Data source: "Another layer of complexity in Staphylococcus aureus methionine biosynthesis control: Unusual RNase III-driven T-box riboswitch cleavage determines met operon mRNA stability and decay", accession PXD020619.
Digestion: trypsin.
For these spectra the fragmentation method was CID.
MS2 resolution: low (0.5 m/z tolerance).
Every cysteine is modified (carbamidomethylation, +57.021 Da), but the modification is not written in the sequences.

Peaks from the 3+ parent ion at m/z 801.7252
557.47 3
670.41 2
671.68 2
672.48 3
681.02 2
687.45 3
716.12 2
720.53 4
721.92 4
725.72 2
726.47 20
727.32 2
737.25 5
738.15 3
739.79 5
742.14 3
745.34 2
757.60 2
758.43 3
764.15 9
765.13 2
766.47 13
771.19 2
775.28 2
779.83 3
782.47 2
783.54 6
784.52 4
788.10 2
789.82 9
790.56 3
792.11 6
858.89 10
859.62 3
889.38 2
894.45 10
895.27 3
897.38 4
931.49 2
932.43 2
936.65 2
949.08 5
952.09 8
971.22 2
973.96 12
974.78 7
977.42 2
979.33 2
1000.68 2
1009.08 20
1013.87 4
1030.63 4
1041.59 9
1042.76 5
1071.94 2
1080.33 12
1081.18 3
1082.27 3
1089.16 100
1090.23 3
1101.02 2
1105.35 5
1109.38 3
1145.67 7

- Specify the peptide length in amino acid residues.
  Number of residues: 20.

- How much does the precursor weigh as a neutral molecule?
  Subtract 1.00728 from the m/z and multiply the result by 3: 2402.154 Da.

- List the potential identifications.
  - IICNDAIELNEYFK[Label:13C(6)15N(2)]DGEVSR[Label:13C(6)15N(4)] [confident]

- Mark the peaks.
  y_18 2+ at 1089.16; y_17 2+ at 1009.08; y_18 3+ at 726.47; y_18-H2O 2+ or y_18-NH3 2+ at 1080.33; y_15 2+ at 894.45; y_14 2+ at 858.89; b_13-H2O 2+ or b_13-NH3 2+ at 789.82; y_19 3+ at 764.15; b_6 at 687.45

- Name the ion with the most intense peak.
  m/z 1089.16 represents y_18 2+, namely the last 18 residues (CNDAIELNEYFKDGEVSR), charge 2+.